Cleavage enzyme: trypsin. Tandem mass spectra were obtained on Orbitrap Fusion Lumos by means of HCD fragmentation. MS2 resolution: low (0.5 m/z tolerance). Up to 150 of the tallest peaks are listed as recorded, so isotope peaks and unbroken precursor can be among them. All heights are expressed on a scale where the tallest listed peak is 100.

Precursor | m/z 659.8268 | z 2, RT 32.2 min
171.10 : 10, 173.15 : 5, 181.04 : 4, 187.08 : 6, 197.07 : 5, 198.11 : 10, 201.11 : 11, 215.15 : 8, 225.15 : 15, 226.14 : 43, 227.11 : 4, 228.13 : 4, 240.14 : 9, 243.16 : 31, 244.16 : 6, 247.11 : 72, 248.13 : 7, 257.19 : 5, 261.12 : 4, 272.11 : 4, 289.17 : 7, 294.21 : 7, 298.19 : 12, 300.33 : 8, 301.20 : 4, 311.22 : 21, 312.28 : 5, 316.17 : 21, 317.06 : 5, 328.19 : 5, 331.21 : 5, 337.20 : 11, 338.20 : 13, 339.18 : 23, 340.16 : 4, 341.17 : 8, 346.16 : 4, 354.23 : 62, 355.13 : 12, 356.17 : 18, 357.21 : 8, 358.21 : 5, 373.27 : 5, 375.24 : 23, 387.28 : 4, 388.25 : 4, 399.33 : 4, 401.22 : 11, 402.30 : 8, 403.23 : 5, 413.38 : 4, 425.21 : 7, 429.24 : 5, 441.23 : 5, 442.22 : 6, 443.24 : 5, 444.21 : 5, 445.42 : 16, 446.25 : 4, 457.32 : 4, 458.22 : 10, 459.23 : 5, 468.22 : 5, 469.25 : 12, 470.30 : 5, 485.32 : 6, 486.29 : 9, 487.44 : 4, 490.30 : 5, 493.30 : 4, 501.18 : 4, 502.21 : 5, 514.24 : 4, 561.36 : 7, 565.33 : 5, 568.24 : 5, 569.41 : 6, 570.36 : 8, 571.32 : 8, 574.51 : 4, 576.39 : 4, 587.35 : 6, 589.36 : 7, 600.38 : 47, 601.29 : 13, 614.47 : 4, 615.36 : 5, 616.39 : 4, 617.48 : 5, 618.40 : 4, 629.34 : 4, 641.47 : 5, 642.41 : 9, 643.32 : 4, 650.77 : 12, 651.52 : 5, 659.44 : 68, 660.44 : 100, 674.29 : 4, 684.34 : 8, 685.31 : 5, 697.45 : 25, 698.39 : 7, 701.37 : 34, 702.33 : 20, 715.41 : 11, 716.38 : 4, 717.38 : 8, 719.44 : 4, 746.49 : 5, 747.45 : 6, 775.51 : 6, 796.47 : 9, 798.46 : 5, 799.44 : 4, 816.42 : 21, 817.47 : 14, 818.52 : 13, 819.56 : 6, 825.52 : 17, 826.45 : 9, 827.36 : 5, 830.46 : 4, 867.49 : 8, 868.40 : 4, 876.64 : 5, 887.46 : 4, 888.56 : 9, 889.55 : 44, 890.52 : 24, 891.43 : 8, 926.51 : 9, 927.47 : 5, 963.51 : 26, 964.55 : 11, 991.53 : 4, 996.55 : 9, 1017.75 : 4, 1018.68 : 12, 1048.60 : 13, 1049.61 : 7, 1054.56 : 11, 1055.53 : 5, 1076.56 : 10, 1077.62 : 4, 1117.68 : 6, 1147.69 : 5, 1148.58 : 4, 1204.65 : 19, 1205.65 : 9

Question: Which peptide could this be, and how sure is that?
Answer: {"QNIFTDPQKPM": "99%"}

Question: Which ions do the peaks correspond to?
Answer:
247.11,y2
375.24,y3
600.38,y5
715.41,y6
963.51,y8
1076.56,y9
243.16,b2
356.17,b3
719.44,b6
225.15,b2-H2O
226.14,b2-NH3
338.20,b3-H2O
339.18,b3-NH3
587.35,b5-NH3
701.37,b6-H2O
926.51,b8-H2O
1054.56,b9-H2O
215.15,a2
328.19,a3
486.29,b4-NH3 or y4-NH3
816.42,y7 or b7
650.77,prec-H2O^2
601.29,y5 isotope
716.38,y6 isotope
964.55,y8 isotope
1077.62,y9 isotope

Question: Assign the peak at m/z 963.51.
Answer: The identity of the m/z 963.51 peak is y8: the last 8 residues (FTDPQKPM), charge 1+.

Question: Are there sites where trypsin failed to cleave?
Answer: Count: 0.

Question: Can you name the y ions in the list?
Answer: y2, y3, y5, y6, y8 and y9.

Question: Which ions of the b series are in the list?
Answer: b2, b3 and b6.